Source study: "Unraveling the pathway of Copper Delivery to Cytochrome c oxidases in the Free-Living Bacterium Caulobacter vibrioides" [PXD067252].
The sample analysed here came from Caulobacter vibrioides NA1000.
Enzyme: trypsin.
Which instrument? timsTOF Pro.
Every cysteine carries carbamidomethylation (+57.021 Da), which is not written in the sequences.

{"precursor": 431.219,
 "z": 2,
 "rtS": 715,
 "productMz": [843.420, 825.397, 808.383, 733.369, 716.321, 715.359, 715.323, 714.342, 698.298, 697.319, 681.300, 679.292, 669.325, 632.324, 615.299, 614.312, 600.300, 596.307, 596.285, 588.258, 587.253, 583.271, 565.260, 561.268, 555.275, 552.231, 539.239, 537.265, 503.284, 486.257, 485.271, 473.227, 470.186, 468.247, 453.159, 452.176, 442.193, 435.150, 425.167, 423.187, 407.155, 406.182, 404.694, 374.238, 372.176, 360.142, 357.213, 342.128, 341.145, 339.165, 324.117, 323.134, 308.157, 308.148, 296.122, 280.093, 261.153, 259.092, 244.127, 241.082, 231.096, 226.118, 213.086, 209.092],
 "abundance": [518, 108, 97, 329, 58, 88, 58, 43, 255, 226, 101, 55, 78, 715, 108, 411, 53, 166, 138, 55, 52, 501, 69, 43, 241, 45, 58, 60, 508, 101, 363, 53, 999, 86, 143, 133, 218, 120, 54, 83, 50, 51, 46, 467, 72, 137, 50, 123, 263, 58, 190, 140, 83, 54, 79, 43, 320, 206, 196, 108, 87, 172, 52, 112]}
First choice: QTEELNK [99%]
Bonds covered: 6 of 6
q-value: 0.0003
Observed mass: 860.423 Da
Residues the ladder does not order: none
Fragment annotation: {"213.086": "b2-NH3", "231.096": "int. TE", "241.082": "int. EE-H2O", "244.127": "y2-NH3", "259.092": "int. EE", "261.153": "y2", "341.145": "b3-H2O", "342.128": "b3-NH3", "357.213": "y3-NH3", "372.176": "int. EEL", "374.238": "y3", "470.186": "b4-H2O", "485.271": "y4-H2O", "486.257": "y4-NH3", "503.284": "y4", "583.271": "b5-H2O", "614.312": "y5-H2O", "615.299": "y5-NH3", "632.324": "y5", "697.319": "b6-H2O", "698.298": "b6-NH3", "715.323": "b6", "715.359": "y6-H2O", "733.369": "y6"}